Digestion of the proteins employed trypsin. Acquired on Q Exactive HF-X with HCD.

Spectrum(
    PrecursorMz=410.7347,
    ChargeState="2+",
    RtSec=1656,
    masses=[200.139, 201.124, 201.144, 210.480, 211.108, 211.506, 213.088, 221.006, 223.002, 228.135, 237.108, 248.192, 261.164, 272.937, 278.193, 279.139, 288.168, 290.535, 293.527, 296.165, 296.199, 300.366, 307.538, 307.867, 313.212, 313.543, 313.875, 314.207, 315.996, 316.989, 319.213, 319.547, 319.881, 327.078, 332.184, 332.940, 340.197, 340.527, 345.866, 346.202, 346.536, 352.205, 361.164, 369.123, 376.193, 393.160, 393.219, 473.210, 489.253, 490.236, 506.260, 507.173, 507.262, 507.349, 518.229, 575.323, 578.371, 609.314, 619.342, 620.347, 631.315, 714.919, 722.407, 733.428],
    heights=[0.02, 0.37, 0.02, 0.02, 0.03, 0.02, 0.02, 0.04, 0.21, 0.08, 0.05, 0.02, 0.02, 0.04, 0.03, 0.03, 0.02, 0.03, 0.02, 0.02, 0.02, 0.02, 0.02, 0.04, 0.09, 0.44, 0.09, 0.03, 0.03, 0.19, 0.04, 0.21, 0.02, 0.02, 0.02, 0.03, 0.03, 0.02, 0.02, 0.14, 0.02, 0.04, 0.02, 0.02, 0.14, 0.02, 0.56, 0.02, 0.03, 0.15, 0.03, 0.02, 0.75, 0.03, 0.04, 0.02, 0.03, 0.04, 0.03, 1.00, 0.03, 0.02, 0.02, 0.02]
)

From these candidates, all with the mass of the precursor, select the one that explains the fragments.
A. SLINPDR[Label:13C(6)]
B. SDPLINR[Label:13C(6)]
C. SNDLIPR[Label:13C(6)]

A (SLINPDR[Label:13C(6)]). Looking at matched b and y ions, we get 7 for A, 1 for B and 2 for C.

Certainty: secure, 99%
Fragment ions: y2 = 296.165, y3 = 393.219, y4 = 507.262, y5 = 620.347, y6 = 733.428, b2 = 201.124, b3 = 314.207, y2-NH3 = 279.139, y3-NH3 = 376.193, y4-H2O = 489.253, y4-NH3 = 490.236, b3-H2O = 296.199, internal IN-CO = 200.139, internal PD = 213.088, internal IN = 228.135